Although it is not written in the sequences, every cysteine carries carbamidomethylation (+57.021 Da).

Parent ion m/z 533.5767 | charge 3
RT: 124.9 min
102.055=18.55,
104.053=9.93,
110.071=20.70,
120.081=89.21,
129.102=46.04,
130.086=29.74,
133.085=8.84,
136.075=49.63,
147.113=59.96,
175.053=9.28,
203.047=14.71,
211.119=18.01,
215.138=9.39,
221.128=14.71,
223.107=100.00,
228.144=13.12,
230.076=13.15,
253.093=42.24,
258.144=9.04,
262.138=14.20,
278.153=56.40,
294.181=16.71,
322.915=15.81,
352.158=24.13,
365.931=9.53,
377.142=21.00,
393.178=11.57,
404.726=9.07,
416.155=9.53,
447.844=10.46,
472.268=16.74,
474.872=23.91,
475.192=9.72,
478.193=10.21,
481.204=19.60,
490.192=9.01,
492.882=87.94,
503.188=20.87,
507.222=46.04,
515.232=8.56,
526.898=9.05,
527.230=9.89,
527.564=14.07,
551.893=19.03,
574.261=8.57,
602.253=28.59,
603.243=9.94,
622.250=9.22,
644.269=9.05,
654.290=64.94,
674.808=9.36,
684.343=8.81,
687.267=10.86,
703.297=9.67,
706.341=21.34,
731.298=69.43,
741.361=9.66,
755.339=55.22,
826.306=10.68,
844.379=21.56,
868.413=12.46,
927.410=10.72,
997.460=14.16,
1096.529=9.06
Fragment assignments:
| m/z | ion |
|---|---|
| 147.11 | y1 +K |
| 278.15 | y2 +M |
| 393.18 | y3 +D |
| 507.22 | y4 +N |
| 654.29 | y5 +F |
| 755.34 | y6 +T |
| 868.41 | y7 +L |
| 997.46 | y8 +E |
| 1096.53 | y9 +V |
| 674.81 | y11^2+ +DH |
| 503.19 | b4 |
| 602.25 | b5 +V |
| 731.30 | b6 +E |
| 844.38 | b7 +L |
| 129.10 | y1-H2O |
| 130.09 | y1-NH3 |
| 490.19 | y4-NH3 |
| 927.41 | b8-H2O |
| 223.11 | a2 |
| 475.19 | a4 |
| 574.26 | a5 |
| 703.30 | a6 |
| 527.56 | parent-H2O^3+ |
| 215.14 | int LT |
| 230.08 | int ND |
| 253.09 | int DH |
| 352.16 | int DHV |
| 377.14 | int FND |
| 416.16 | int YDH |
| 478.19 | int TFND |
| 481.20 | int DHVE |
| 102.06 | imm E |
| 104.05 | imm M |
| 110.07 | imm H |
| 120.08 | imm F |
| 136.08 | imm Y |
Leading candidate: SYDHVELTFNDMK
Certainty: high
Monoisotopic mass: 1597.7083 Da | Mass error: +0.0 ppm | Explained intensity: 71% | Backbone bonds with an ion: 10 of 12 | Source protein: WW domain-binding protein 2 (WBP2, Q969T9) | Location: 24-36 | Organism: Homo sapiens | Neutral mass: 1597.708 Da

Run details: Derived from Homo sapiens. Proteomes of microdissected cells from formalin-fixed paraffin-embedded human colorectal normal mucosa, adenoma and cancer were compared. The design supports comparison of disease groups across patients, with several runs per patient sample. The sample: material: colorectal tissue, microdissected cells (FFPE); clinical group: normal mucosa. Fragmented by HCD.